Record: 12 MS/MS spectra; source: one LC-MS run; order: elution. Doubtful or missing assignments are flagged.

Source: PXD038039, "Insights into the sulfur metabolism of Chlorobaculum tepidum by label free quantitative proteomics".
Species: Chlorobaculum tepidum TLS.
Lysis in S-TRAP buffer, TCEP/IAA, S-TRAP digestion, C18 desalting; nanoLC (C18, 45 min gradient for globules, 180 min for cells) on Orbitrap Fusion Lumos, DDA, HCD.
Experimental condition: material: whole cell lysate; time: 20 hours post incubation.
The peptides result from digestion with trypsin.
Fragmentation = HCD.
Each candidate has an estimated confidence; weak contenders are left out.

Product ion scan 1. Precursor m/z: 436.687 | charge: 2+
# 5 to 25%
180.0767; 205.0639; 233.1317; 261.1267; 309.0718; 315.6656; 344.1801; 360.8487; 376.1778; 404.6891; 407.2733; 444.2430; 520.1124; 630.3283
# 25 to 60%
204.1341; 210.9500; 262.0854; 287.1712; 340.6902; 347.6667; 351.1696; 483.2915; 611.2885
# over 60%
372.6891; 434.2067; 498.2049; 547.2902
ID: none found

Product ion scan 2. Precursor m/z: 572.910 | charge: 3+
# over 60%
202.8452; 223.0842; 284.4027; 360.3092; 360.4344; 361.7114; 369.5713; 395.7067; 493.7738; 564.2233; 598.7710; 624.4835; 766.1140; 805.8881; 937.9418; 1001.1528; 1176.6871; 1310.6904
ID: unknown

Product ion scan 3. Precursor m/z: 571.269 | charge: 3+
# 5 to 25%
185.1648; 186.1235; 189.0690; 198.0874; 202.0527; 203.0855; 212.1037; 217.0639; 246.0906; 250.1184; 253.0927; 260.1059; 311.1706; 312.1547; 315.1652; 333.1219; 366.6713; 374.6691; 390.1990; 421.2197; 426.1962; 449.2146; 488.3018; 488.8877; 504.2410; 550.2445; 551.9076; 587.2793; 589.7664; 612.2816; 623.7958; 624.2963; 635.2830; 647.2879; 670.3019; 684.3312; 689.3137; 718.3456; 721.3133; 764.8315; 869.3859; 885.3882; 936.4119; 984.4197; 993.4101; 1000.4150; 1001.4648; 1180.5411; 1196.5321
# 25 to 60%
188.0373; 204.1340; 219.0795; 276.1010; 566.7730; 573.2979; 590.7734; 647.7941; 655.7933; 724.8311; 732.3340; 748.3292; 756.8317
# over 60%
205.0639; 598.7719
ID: no reliable match

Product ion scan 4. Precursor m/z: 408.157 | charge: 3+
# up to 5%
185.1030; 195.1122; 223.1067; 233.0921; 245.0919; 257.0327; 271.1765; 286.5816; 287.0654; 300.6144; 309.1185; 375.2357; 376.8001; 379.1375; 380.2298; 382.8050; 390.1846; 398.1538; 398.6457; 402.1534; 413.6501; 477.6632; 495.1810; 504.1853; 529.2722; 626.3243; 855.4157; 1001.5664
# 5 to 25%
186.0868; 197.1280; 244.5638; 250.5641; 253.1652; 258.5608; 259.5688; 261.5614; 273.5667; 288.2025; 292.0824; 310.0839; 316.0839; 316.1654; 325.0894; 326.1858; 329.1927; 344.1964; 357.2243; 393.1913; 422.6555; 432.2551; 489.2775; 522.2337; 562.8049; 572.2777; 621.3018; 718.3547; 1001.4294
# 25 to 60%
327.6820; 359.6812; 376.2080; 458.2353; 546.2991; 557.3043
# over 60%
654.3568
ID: unidentified

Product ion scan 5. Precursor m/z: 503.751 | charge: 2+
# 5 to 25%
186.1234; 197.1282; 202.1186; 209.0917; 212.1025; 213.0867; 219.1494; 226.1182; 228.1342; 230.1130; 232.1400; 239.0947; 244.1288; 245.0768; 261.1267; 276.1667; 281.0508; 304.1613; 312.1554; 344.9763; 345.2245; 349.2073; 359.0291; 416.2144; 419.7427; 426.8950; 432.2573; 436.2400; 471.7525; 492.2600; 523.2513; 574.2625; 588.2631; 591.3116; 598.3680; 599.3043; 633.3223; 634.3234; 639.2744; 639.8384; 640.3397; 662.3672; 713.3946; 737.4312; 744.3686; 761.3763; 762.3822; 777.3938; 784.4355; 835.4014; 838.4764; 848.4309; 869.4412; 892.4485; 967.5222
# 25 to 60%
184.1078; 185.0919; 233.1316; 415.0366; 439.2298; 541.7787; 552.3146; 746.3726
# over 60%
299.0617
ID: TGADGIM(+15.99)IGR (moderate, 80%)
Identified fragments: {"202.1186": "a(3)", "212.1025": "b(3)-H2O", "230.1130": "b(3)", "232.1400": "y(2)", "345.2245": "y(3)", "471.7525": "parent-CH4SO++", "492.2600": "y(4)", "598.3680": "y(6)-CH4SO", "662.3672": "y(6)", "713.3946": "y(7)-CH4SO", "777.3938": "y(7)", "784.4355": "y(8)-CH4SO", "848.4309": "y(8)"}
Probably co-isolated: QTPVDETGKLYTR (3+), giving y(2) 276.1667, y(3) 439.2298, y(4) 552.3146, y(6) 737.4312, y(7) 838.4764, y(8) 967.5222

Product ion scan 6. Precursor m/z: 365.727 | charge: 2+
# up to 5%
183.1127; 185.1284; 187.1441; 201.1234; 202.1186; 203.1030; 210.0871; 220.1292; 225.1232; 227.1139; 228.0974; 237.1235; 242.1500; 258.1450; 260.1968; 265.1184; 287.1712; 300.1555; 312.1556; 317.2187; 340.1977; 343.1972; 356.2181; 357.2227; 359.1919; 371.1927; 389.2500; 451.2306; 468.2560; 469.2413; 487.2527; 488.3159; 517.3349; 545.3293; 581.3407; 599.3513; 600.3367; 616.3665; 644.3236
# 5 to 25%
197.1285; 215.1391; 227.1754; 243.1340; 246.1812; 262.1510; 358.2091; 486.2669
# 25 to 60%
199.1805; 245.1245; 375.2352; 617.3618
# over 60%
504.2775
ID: IINGSVK (very low, 30%)
Identified fragments: {"199.1805": "a(2)", "227.1754": "b(2)", "246.1812": "y(2)", "486.2669": "y(5)-H2O", "487.2527": "y(5)-NH3", "504.2775": "y(5)", "599.3513": "y(6)-H2O", "600.3367": "y(6)-NH3", "617.3618": "y(6)"}

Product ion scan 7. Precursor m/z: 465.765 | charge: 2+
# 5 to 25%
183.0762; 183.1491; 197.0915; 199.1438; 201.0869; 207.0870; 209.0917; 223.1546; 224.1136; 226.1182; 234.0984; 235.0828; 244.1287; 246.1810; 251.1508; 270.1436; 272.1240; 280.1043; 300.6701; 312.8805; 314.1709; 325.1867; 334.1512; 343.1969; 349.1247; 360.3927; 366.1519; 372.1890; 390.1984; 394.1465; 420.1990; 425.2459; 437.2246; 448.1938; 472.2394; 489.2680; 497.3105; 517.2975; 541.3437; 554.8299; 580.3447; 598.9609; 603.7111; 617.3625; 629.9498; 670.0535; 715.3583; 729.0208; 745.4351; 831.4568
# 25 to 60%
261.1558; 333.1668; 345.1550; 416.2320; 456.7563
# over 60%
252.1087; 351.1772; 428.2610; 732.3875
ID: unidentified

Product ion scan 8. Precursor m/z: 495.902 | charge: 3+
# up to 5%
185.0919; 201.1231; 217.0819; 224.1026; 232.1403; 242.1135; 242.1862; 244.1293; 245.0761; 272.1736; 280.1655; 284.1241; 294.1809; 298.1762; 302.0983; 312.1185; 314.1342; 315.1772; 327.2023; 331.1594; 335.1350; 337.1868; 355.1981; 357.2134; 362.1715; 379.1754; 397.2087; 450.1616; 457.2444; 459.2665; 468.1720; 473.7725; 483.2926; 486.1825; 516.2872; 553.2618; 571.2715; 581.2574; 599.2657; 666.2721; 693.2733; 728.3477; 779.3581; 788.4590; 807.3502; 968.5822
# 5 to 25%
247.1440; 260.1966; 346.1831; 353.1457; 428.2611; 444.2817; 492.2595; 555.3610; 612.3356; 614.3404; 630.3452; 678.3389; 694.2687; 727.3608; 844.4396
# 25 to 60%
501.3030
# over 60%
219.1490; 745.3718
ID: not identified

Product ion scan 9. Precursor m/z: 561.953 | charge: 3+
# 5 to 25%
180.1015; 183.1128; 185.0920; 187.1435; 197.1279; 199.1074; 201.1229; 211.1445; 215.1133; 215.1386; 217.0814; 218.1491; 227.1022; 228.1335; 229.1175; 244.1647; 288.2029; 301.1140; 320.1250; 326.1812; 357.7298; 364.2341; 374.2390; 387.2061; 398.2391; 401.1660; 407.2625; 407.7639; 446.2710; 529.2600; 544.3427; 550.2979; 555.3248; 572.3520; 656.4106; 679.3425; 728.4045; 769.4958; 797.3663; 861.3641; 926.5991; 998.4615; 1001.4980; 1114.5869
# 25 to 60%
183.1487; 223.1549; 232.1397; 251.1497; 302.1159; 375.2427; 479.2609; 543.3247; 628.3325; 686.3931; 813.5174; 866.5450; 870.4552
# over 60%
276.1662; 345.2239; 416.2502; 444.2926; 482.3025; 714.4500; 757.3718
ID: not identified

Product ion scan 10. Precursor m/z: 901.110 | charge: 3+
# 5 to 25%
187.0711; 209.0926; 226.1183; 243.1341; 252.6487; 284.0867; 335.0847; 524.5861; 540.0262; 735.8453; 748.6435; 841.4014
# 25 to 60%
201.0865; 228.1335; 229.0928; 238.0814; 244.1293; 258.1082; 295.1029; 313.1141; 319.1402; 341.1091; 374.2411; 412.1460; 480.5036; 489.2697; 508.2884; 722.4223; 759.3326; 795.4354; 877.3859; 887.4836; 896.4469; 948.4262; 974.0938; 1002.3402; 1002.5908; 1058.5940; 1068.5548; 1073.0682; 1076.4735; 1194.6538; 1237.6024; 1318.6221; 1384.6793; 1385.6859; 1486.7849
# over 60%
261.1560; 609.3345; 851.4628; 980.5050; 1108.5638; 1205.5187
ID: GNGEAELNIGNFYQHGLGVELDLNK (high, 90%)
Identified fragments: {"229.0928": "b(3)", "244.1293": "y(2)-NH3", "261.1560": "y(2)", "341.1091": "b(4)-NH3", "374.2411": "y(3)", "412.1460": "b(5)-NH3", "489.2697": "y(4)", "887.4836": "y(8)", "1194.6538": "y(11)"}
Probably co-isolated: LGNEHYYAQELFEQEELTGYLR (3+), giving y(4) 508.2884, y(5) 609.3345, y(6) 722.4223, y(7) 851.4628, b(7) 877.3859, b(8) 948.4262, y(8) 980.5050, y(9) 1108.5638, b(10) 1205.5187, y(10) 1237.6024, y(11) 1384.6793

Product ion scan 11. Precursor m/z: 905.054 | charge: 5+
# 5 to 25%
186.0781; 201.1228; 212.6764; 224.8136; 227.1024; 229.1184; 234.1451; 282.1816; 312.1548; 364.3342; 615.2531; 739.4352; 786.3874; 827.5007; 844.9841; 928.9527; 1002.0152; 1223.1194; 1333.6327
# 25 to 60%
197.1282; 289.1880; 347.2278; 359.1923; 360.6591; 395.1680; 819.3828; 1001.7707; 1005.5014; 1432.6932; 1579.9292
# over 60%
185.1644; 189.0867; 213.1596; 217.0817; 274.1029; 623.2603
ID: unknown

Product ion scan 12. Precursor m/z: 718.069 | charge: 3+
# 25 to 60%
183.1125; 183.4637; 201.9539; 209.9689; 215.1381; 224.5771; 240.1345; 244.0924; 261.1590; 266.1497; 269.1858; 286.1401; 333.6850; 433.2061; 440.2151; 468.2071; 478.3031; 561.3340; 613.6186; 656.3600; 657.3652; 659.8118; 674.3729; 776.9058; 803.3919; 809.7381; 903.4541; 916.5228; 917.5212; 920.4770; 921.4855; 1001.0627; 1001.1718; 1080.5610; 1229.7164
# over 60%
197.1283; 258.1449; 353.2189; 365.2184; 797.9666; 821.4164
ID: no peptide assigned